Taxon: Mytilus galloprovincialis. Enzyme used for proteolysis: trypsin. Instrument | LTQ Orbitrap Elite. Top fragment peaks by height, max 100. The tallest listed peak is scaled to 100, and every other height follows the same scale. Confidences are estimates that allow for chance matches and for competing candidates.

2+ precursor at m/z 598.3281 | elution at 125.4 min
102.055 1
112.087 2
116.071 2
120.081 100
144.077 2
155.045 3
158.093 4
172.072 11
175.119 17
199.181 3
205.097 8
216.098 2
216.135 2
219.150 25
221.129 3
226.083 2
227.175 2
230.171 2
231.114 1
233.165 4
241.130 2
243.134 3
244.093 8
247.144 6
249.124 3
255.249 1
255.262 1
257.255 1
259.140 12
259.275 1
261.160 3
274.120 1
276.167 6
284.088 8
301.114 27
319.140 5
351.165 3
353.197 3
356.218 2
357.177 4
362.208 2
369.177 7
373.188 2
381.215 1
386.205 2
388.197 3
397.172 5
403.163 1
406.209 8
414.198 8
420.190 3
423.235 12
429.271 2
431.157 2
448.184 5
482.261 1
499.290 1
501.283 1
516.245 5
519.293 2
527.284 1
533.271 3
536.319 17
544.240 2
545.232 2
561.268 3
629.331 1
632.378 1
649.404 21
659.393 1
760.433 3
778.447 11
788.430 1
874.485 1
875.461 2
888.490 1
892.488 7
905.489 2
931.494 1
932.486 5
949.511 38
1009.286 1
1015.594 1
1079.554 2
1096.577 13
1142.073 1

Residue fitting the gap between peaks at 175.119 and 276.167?
Taking the difference yields 101.048, in agreement with threonine (T), residue mass 101.048.

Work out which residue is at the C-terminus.
The residue is arginine (R).

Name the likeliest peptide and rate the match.
VFGNELLFTR (prob. 99%)

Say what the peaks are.
y1 175.119 | y2 276.167 | y3 423.235 | y4 536.319 | y5 649.404 | y6 778.447 | y7 892.488 | y8 949.511 | y9 1096.577 | b2 247.144 | y1-NH3 158.093 | y2-NH3 259.140 | y3-NH3 406.209 | y4-NH3 519.293 | y5-NH3 632.378 | y6-H2O 760.433 | y6-NH3^2 381.215 | y7-H2O 874.485 | y7-NH3 875.461 | y8-H2O 931.494 | y8-NH3 932.486 | y9-NH3 1079.554 | a2 219.150 | int. GN-CO 144.077 | int. GN 172.072 | int. LL-CO 199.181 | int. FG 205.097 | int. NE-CO 216.098 | int. FT-CO 221.129 | int. NE-H2O 226.083 | int. LL 227.175 | int. FT-H2O 231.114 | int. LF-CO 233.165 | int. EL 243.134 | int. NE 244.093 | int. FT 249.124 | int. LF 261.160 | int. GNE 301.114 | int. FGN 319.140 | int. ELL 356.218 | int. NEL 357.177 | int. LFT 362.208 | int. GNEL 414.198 | int. FGNE 448.184 | imm(E) 102.055 | imm(R-NH3) 112.087 | imm(F) 120.081

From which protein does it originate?
Vitellinogen open beta-sheet domain-containing protein (MGAL_10B011716, A0A8B6HL13), residues 23 to 32; number of other genes with the same peptide: 2.

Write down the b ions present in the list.
b2.

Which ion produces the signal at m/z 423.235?
The m/z 423.235 peak is y3, meaning the last 3 residues (FTR), charge 1+.